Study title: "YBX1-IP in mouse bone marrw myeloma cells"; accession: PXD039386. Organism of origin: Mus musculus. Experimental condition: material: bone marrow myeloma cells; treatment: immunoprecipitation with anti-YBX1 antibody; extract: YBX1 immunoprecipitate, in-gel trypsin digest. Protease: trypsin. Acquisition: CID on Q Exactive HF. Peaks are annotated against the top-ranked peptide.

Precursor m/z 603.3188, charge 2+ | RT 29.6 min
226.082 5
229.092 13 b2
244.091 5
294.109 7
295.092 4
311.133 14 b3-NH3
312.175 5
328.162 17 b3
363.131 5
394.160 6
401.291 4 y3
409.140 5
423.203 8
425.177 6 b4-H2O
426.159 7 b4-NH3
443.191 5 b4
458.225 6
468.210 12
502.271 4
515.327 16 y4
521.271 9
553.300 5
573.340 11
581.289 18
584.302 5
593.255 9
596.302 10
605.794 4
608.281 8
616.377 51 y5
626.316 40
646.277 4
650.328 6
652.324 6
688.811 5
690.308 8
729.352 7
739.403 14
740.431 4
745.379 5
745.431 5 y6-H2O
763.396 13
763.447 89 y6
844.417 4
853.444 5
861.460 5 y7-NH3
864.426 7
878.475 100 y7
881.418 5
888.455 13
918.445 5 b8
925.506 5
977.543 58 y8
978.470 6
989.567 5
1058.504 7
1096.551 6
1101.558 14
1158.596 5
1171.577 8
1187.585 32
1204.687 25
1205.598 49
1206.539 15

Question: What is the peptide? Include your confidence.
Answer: NNVDFTNIIR, probability 99%

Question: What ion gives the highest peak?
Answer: That peak, m/z 878.475, is y7: the last 7 residues (DFTNIIR), charge 1+.

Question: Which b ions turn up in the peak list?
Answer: b2, b3, b4 and b8.

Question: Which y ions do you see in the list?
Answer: y3, y4, y5, y6, y7 and y8.

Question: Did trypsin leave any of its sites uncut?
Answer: None.